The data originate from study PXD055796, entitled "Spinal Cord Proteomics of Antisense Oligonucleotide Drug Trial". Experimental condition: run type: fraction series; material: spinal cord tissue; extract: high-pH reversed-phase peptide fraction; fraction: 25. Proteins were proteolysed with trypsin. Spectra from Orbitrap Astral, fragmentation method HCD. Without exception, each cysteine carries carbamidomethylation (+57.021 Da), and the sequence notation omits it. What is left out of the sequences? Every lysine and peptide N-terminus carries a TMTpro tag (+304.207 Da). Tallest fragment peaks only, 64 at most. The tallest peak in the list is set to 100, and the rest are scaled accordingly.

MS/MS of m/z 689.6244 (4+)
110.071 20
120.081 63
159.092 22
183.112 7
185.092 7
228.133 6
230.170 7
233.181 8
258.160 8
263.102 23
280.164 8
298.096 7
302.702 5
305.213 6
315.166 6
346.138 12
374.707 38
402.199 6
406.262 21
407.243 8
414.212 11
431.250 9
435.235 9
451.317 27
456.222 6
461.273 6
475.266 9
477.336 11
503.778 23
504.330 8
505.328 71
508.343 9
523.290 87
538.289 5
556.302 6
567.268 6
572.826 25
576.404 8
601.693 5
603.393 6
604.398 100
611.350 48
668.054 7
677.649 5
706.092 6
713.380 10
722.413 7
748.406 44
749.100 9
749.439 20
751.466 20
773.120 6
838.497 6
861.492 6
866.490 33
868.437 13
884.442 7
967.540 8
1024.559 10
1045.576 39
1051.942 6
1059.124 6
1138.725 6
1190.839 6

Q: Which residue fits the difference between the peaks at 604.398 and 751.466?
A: The residue matching the gap of 147.068 is phenylalanine (F), residue mass 147.068.

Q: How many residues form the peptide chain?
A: A total of 19 residues.

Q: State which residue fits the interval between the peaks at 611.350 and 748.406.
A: With a residue mass of 137.059, histidine (H) matches the gap of 137.056.

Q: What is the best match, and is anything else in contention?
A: TVVFDTGSSNLWVPSIHCK [0.99]

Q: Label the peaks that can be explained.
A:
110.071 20 immonium H
120.081 63 immonium F
159.092 22 immonium W
183.112 7 n/a
185.092 7 internal PS
228.133 6 internal NL
230.170 7 n/a
233.181 8 n/a
258.160 8 n/a
263.102 23 internal FD
280.164 8 n/a
298.096 7 internal HC
302.702 5 n/a
305.213 6 intact tag
315.166 6 internal SNL
346.138 12 internal GSSN
374.707 38 y3²⁺
402.199 6 internal SSNL
406.262 21 b1
407.243 8 n/a
414.212 11 internal NLW
431.250 9 y4²⁺
435.235 9 internal PSIH
451.317 27 y1
456.222 6 n/a
461.273 6 n/a
475.266 9 n/a
477.336 11 a2
503.778 23 n/a
504.330 8 n/a
505.328 71 b2
508.343 9 n/a
523.290 87 y6²⁺
538.289 5 n/a
556.302 6 n/a
567.268 6 n/a
572.826 25 y7²⁺
576.404 8 a3
601.693 5 n/a
603.393 6 n/a
604.398 100 b3
611.350 48 y2
668.054 7 n/a
677.649 5 n/a
706.092 6 n/a
713.380 10 n/a
722.413 7 y9²⁺
748.406 44 y3
749.100 9 n/a
749.439 20 n/a
751.466 20 b4
773.120 6 n/a
838.497 6 a5
861.492 6 y4
866.490 33 b5
868.437 13 n/a
884.442 7 n/a
967.540 8 b6
1024.559 10 b7
1045.576 39 y6
1051.942 6 n/a
1059.124 6 n/a
1138.725 6 n/a
1190.839 6 n/a

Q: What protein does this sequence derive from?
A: Cathepsin D (CTSD, P07339), residues 93 to 111.